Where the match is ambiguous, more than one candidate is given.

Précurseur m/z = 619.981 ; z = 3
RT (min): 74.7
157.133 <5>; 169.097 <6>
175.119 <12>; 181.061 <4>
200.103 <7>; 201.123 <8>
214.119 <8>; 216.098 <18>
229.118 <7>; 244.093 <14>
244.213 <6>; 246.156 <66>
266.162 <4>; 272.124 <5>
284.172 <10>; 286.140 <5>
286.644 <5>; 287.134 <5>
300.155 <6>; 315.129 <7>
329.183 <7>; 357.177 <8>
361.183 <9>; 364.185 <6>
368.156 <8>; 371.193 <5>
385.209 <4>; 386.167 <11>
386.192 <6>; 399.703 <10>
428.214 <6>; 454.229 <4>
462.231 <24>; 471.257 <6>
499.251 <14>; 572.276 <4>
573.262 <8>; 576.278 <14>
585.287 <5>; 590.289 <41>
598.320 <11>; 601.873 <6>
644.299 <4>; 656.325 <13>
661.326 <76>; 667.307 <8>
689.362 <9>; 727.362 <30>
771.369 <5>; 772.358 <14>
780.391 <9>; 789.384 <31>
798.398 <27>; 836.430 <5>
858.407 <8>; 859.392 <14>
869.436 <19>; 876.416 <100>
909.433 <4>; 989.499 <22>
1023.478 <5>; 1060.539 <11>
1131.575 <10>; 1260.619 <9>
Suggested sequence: AAAGDIVEAAISQAQTDAR (confidence 0.99)
Theoretical neutral mass: 1856.9228 Da
Matched intensity: 85%
Bond coverage: 15 of 18
Assigned peaks: 175.12 is y1; 200.10 is internal QA; 201.12 is internal IS; 214.12 is b3; 216.10 is internal SQ; 229.12 is internal DI; 244.09 is internal AGD; 246.16 is y2; 272.12 is internal EAA; 286.14 is internal GDI; 286.64 is y5-H2O 2+; 287.13 is y5-NH3 2+; 300.16 is internal VEA; 315.13 is internal AAGD; 329.18 is internal ISQ; 357.18 is internal AGDI; 361.18 is y3; 368.16 is b5-H2O; 371.19 is internal VEAA; 385.21 is internal GDIV; 386.17 is b5; 386.19 is y7-H2O 2+; 462.23 is y4; 471.26 is a6; 499.25 is b6; 572.28 is y5-H2O; 573.26 is y5-NH3; 590.29 is y5; 598.32 is b7; 644.30 is y6-NH3; 661.33 is y6; 727.36 is b8; 771.37 is y7-H2O; 772.36 is y7-NH3; 780.39 is b9-H2O; 789.38 is y7; 798.40 is b9; 858.41 is y8-H2O; 859.39 is y8-NH3; 869.44 is b10; 876.42 is y8; 989.50 is y9; 1060.54 is y10; 1131.58 is y11; 1260.62 is y12

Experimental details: Biological source: Entamoeba histolytica HM-1:IMSS. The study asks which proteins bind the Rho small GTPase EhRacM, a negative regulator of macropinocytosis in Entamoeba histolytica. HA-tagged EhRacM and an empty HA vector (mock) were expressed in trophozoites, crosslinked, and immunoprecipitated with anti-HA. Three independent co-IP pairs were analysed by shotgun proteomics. Experimental condition: strain: HM-1:IMSS; material: trophozoites; genotype: HA-EhRacM overexpression; treatment: DSP crosslinking; medium: BIS medium; extract: anti-HA co-immunoprecipitation eluate. Digestion: trypsin. Run on Orbitrap Fusion Lumos.